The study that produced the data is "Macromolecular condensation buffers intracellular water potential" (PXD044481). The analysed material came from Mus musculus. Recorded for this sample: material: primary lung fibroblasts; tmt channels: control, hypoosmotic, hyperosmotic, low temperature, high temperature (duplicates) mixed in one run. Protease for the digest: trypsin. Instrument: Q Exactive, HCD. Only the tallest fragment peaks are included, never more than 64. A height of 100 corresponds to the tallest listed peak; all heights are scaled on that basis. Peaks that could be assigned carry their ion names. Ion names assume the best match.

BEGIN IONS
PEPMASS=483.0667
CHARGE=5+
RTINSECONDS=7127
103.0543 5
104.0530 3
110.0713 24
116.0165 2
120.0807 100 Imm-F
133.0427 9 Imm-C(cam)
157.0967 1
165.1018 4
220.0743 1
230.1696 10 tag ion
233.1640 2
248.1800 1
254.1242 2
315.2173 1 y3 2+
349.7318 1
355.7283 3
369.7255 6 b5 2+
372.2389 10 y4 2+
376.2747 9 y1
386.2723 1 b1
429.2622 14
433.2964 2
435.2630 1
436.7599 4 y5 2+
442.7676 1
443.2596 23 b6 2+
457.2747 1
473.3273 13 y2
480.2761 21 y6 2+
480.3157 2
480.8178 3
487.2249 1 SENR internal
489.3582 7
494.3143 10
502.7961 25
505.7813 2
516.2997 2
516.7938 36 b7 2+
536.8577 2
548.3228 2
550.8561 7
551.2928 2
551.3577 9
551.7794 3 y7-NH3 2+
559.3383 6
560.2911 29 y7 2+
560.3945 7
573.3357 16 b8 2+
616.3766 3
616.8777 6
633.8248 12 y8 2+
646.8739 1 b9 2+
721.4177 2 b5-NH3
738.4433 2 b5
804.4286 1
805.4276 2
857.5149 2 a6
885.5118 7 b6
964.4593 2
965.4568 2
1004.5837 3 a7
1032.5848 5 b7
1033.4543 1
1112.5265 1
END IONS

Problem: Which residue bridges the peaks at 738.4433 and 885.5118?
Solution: Observed difference: 147.0685. Matching residue: phenylalanine (F). Residue mass: 147.0684.

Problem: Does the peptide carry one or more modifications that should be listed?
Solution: Yes, record a TMT 6/10/11-plex tag on the N-terminus, carbamidomethylation on C10 and a TMT 6/10/11-plex tag on K16.

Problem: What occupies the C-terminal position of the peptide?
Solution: Lysine, symbol K.

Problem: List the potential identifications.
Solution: (+229.16)-RPPSAFFLFC(+57.02)SENRPK(+229.16), 99%

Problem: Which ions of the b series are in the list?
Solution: b1, b5, b6, b7, b8 and b9.

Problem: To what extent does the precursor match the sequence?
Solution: -0.6 ppm, based on a calculated m/z of 483.0670.